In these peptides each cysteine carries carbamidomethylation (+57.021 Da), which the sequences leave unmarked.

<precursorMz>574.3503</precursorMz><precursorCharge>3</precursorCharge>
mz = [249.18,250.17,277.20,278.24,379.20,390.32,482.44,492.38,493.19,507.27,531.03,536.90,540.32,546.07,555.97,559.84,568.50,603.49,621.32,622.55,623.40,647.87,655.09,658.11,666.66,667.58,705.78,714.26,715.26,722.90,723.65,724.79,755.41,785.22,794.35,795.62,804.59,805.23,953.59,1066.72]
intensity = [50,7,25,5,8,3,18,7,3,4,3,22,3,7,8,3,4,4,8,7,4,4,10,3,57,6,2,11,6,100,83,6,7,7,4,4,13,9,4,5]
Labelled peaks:
| m/z | ion |
|---|---|
| 249.18 | a2 |
| 277.20 | b2 |
| 379.20 | y3 |
| 390.32 | b3 |
| 482.44 | y12+++ |
| 492.38 | y4 |
| 493.19 | y4 isotope |
| 536.90 | y13+++ |
| 555.97 | y9++ |
| 621.32 | y5 |
| 666.66 | y11++ |
| 714.26 | y12-H2O++ or y12-NH3++ |
| 722.90 | y12++ |
| 755.41 | y6 |
| 804.59 | y13++ |
Suggested sequence: LYLSK(+6)NQLK(+6)ELPEK(+6)
How sure: confident
Elemental formula: C60[13C]18H131N19O23 | Theoretical neutral mass: 1720.0269 Da | Error: +1.3 ppm | Intensity explained: 63% | Source protein: Decorin (Dcn, P28654) | Protein positions: 129-142 | Taxon: Mus musculus | Neutral mass: 1720.029 Da | Residues the ladder does not order: S4-K5, N6-L8, P12-K14

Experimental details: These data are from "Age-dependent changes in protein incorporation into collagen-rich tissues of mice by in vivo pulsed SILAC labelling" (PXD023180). Source species: Mus musculus. Experimental condition: treatment: pulsed SILAC heavy lysine diet. Digestion protease: trypsin. Tandem mass spectra were obtained by CID. The fragment scans are low resolution (about ±0.5 m/z).